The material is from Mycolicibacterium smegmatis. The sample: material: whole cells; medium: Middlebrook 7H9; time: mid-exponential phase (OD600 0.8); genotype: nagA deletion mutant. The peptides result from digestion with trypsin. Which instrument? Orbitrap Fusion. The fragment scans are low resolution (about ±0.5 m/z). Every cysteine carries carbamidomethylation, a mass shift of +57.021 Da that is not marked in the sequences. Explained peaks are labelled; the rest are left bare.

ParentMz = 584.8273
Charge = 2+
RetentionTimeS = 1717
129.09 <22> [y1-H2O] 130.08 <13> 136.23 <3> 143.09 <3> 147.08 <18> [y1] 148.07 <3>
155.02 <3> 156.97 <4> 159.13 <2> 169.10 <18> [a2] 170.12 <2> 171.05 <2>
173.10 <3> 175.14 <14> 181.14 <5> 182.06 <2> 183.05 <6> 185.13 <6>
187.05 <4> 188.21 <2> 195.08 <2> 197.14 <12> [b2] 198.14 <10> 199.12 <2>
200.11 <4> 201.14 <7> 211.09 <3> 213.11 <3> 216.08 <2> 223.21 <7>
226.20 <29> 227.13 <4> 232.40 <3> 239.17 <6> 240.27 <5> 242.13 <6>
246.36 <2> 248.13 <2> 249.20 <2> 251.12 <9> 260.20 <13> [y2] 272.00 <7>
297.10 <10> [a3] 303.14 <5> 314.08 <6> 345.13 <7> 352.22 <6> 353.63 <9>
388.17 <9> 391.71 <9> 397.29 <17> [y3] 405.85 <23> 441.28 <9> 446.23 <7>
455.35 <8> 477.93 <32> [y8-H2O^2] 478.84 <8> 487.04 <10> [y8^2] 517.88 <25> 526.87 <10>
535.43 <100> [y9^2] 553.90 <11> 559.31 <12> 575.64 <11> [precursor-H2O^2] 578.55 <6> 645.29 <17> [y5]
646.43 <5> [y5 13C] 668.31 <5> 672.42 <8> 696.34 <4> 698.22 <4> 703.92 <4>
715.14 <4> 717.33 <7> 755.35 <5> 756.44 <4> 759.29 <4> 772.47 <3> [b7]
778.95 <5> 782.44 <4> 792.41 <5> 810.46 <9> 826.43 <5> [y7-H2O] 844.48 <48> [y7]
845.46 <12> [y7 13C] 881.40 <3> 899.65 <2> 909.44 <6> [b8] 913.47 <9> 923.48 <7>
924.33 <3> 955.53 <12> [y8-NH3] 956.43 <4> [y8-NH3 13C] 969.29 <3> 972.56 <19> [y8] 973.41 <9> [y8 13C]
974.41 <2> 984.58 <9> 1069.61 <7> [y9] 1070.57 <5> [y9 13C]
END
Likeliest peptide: VPQAQFTHIK (confidence 0.99)
Formula: C54H85N15O14
Theoretical neutral mass: 1167.6400 Da
Share of listed intensity explained: 47%
Bonds covered: 7 of 9
Protein match: Alcohol dehydrogenase GroES-like protein (MSMEI_6438, I7GGK5)